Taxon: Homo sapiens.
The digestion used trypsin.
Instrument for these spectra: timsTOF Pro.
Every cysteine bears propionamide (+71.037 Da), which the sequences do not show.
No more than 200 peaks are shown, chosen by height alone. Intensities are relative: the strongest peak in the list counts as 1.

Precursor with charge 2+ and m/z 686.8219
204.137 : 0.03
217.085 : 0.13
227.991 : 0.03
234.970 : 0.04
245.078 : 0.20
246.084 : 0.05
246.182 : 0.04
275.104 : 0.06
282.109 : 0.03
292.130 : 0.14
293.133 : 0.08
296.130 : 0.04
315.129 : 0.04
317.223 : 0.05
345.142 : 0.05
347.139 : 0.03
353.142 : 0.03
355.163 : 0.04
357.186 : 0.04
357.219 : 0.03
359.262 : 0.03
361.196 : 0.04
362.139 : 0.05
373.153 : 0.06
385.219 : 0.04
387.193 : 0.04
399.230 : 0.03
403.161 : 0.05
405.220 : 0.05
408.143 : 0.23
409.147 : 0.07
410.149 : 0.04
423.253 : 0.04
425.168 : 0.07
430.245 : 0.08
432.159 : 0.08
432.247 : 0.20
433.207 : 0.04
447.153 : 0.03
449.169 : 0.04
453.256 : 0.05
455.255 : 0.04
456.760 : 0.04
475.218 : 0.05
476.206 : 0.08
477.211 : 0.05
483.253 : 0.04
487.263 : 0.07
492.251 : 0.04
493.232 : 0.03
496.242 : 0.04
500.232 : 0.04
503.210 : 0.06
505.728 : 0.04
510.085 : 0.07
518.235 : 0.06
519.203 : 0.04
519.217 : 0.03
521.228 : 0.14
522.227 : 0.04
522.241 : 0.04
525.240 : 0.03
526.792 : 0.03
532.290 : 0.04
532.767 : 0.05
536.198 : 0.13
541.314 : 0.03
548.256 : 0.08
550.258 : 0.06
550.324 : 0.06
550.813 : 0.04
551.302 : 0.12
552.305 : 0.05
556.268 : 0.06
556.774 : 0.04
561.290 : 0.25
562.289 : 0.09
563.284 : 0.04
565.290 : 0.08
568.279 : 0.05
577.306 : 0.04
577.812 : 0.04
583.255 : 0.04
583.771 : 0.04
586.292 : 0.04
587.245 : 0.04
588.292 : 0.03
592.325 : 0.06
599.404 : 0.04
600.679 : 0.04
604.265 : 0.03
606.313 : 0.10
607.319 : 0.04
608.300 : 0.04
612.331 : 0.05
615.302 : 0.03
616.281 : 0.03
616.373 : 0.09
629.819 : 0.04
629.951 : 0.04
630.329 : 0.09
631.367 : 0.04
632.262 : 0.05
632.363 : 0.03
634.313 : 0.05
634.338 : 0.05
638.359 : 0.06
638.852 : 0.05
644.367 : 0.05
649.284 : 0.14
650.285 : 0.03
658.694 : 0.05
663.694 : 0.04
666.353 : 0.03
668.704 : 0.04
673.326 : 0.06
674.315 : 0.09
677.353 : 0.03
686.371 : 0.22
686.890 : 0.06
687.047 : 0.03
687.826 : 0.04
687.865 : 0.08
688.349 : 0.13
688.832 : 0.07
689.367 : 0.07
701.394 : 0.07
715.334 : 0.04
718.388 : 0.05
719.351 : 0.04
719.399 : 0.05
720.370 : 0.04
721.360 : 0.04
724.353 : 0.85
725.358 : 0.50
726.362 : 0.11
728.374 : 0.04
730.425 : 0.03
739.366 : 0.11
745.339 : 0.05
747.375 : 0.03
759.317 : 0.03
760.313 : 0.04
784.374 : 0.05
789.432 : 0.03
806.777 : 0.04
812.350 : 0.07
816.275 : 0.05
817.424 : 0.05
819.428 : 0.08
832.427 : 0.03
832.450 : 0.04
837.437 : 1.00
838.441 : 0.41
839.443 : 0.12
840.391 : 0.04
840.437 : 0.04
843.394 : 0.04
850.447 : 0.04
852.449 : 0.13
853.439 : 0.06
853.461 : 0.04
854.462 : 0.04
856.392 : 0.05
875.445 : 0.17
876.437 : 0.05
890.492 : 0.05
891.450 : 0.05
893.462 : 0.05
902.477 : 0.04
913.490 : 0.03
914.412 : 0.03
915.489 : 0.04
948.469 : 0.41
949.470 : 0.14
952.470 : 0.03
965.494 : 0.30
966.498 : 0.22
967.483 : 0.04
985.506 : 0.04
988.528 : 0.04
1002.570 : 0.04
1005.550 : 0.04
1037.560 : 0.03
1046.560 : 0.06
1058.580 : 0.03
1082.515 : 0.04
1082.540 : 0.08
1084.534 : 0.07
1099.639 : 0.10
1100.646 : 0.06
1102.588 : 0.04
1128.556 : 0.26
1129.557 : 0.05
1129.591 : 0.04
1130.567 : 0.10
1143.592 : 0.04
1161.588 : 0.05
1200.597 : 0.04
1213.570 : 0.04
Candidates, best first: {"DEYQLYEDIGK": "confident, 99%"}
Formula: C61H89N13O23
Protein's organism: Homo sapiens
Stretches of unproven order: D1-E2, G10-K11
Fragment matches: 204.137 [y2] | 217.085 [a2] | 245.078 [b2] | 246.084 [b2 isotope] | 292.130 [internal-YQ] | 317.223 [y3] | 408.143 [b3] | 409.147 [b3 isotope] | 410.149 [b3 2nd isotope] | 432.247 [y4] | 483.253 [y8 2+] | 521.228 [internal-LYED] | 522.227 [internal-LYED isotope] | 536.198 [b4] | 556.268 [y9-NH3 2+] | 556.774 [y9-NH3 2+ isotope] | 561.290 [y5] | 562.289 [y5 isotope] | 568.279 [internal-YQLY] | 632.262 [b5-NH3] | 649.284 [b5] | 650.285 [b5 isotope] | 724.353 [y6] | 725.358 [y6 isotope] | 726.362 [y6 2nd isotope] | 812.350 [b6] | 819.428 [y7-H2O] | 837.437 [y7] | 838.441 [y7 isotope] | 839.443 [y7 2nd isotope] | 948.469 [y8-NH3] | 949.470 [y8-NH3 isotope] | 965.494 [y8] | 966.498 [y8 isotope] | 1128.556 [y9] | 1129.557 [y9 isotope]